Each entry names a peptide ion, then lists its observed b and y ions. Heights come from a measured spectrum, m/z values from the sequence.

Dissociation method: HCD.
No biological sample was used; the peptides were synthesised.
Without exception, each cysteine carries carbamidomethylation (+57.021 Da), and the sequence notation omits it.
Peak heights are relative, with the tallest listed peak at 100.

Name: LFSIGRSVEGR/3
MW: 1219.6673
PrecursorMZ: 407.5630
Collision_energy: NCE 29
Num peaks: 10
175.1190 3 y_1
232.1404 12 y_2
261.1598 4 b_2
361.1830 1 y_3
380.7067 5 y_7^2+
437.2487 5 y_8^2+
460.2514 1 y_4
480.7647 100 y_9^2+
547.2834 4 y_5
554.2989 52 y_10^2+

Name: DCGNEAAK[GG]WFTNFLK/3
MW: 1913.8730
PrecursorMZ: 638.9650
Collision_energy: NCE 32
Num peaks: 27
147.1128 15 y_1
260.1969 14 y_2
261.1577 3 y_4^2+
276.0649 31 b_2
333.0863 3 b_3
385.2158 10 y_6^2+
407.2653 14 y_3
447.1293 5 b_4
521.3082 15 y_4
576.1719 14 b_5
599.3244 17 y_8^2+
622.3559 71 y_5
634.8430 8 y_9^2+
647.2090 14 b_6
670.3615 3 y_10^2+
718.2461 16 b_7
734.8828 5 y_11^2+
769.4243 92 y_6
791.9042 5 y_12^2+
820.4150 11 y_13^2+
828.3490 3 b_13^2+
955.5036 100 y_7
960.3840 10 b_8
1146.4633 2 b_9
1197.6415 19 y_8
1268.6786 13 y_9
1339.7157 4 y_10

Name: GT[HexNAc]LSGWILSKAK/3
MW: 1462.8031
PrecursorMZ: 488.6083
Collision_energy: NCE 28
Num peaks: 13
147.1128 35 y_1
218.1499 19 y_2
346.2449 17 y_3
433.2769 47 y_4
451.7766 7 y_8^2+
495.2926 40 y_9^2+
546.3610 59 y_5
551.8346 62 y_10^2+
659.4450 53 y_6
845.5244 35 y_7
902.5458 81 y_8
989.5778 100 y_9
1102.6619 21 y_10

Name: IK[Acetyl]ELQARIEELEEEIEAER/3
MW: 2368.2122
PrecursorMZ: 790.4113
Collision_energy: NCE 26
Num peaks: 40
175.1190 4 y_1
284.1969 33 b_2
304.1616 2 y_2
375.1987 8 y_3
413.2395 15 b_3
441.2638 4 b_7^2+
497.8058 3 b_8^2+
502.7302 1 y_8^2+
504.2412 13 y_4
526.3235 4 b_4
559.2722 1 y_9^2+
562.3271 8 b_9^2+
617.3253 12 y_5
626.8484 26 b_10^2+
654.3821 2 b_5
683.3904 10 b_11^2+
725.4192 2 b_6
746.3679 14 y_6
747.9117 11 b_12^2+
812.4330 7 b_13^2+
822.9074 5 y_13^2+
858.4260 13 y_14^2+
875.4105 21 y_7
876.9543 7 b_14^2+
881.5203 2 b_7
922.4553 17 y_15^2+
933.4964 2 b_15^2+
978.9973 29 y_16^2+
994.6044 2 b_8
998.0177 1 b_16^2+
1004.4531 17 y_8
1043.5186 100 y_17^2+
1117.5371 5 y_9
1123.6470 3 b_9
1128.5713 19 y_18^2+
1246.5797 4 y_10
1252.6896 5 b_10
1365.7737 2 b_11
1375.6223 2 y_11
1494.8163 2 b_12

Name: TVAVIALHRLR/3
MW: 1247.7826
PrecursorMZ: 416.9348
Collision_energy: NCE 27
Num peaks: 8
175.1190 2 y_1
201.1234 8 b_2
272.1605 2 b_3
383.2458 2 y_6^2+
439.7878 7 y_7^2+
489.3220 10 y_8^2+
524.8405 100 y_9^2+
574.3748 4 y_10^2+

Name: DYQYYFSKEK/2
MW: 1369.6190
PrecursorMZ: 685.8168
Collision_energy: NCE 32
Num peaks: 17
147.1128 14 y_1
276.1554 19 y_2
279.0975 57 b_2
401.2107 5 y_6^2+
404.2504 22 y_3
407.1561 62 b_3
482.7424 2 y_7^2+
491.2824 52 y_4
546.7717 9 y_8^2+
570.2195 19 b_4
628.3033 8 y_9^2+
638.3508 62 y_5
733.2828 3 b_5
801.4141 85 y_6
964.4775 100 y_7
1092.5360 28 y_8
1224.5208 3 b_9

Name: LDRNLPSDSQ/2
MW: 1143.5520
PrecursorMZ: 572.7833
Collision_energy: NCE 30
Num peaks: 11
147.0764 52 y_1
234.1084 37 y_2
355.2032 9 b_6^2+
456.2327 12 b_8^2+
499.2623 16 b_4
499.7487 12 b_9^2+
533.2202 58 y_5
612.3464 100 b_5
796.4312 20 b_7
911.4581 64 b_8
998.4902 29 b_9

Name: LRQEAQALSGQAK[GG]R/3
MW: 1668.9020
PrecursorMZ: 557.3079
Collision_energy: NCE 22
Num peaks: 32
175.1190 6 y_1
270.1924 1 b_2
299.6690 2 b_5^2+
308.6799 3 y_4^2+
337.1906 9 y_5^2+
363.6983 18 b_6^2+
380.7067 29 y_6^2+
399.2169 56 b_7^2+
417.2568 10 y_2
437.2487 17 y_7^2+
455.7589 40 b_8^2+
472.7672 7 y_8^2+
488.2939 19 y_3
499.2749 32 b_9^2+
527.2936 3 b_4
527.7856 4 b_10^2+
536.7965 4 y_9^2+
572.3151 2 y_10^2+
591.8149 6 b_11^2+
598.3307 8 b_5
616.3525 15 y_4
627.3335 7 b_12^2+
673.3740 51 y_5
726.3893 15 b_6
748.4024 7 b_13^2+
760.4060 100 y_6
797.4265 57 b_7
873.4901 16 y_7
910.5105 19 b_8
944.5272 8 y_8
997.5425 5 b_9
1054.5640 3 b_10

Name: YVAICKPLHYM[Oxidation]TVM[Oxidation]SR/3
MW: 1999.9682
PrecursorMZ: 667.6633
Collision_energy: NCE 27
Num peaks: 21
263.1390 38 b_2
334.1761 31 b_3
447.2602 3 b_4
460.2043 4 y_7^2+
508.2548 2 y_4
528.7337 5 y_8^2+
541.7944 3 b_9^2+
607.2908 2 b_5
609.3025 5 y_5
623.3260 2 b_10^2+
633.8021 17 y_10^2+
696.8438 2 b_11^2+
697.8496 15 y_11^2+
756.3379 4 y_6
777.8649 51 y_12^2+
834.4069 30 y_13^2+
869.9255 97 y_14^2+
870.4195 100 b_14^2+
1056.4601 1 y_8
1082.5815 2 b_9
1266.5969 7 y_10

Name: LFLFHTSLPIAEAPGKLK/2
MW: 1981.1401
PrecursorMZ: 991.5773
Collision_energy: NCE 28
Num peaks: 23
147.1128 5 y_1
261.1598 30 b_2
374.2438 26 b_3
542.3661 88 y_5
613.4032 37 y_6
658.3712 41 b_5
731.4248 58 y_14^2+
742.4457 6 y_7
759.4188 28 b_6
804.9590 22 y_15^2+
813.4828 6 y_8
846.4509 18 b_7
861.5011 16 y_16^2+
918.5245 15 b_17^2+
935.0353 4 y_17^2+
1023.6197 100 y_10
1136.7037 17 y_11
1169.6718 4 b_10
1223.7358 37 y_12
1324.7834 42 y_13
1369.7515 7 b_12
1440.7886 16 b_13
1461.8424 24 y_14

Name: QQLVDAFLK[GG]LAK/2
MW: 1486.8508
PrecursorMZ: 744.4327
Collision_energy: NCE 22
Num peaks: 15
147.1128 20 y_1
218.1499 10 y_2
257.1244 34 b_2
331.2340 15 y_3
370.2085 21 b_3
469.2769 15 b_4
573.3719 22 y_4
584.3038 10 b_5
616.3741 16 y_10^2+
686.4559 19 y_5
833.5244 25 y_6
904.5615 30 y_7
1019.5884 100 y_8
1118.6569 53 y_9
1231.7408 42 y_10

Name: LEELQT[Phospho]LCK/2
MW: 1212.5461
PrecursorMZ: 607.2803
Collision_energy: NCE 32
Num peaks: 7
147.1128 62 y_1
243.1339 100 b_2
307.1435 19 y_2
372.1765 25 b_3
842.3842 23 y_6
971.4268 36 y_7
1100.4694 18 y_8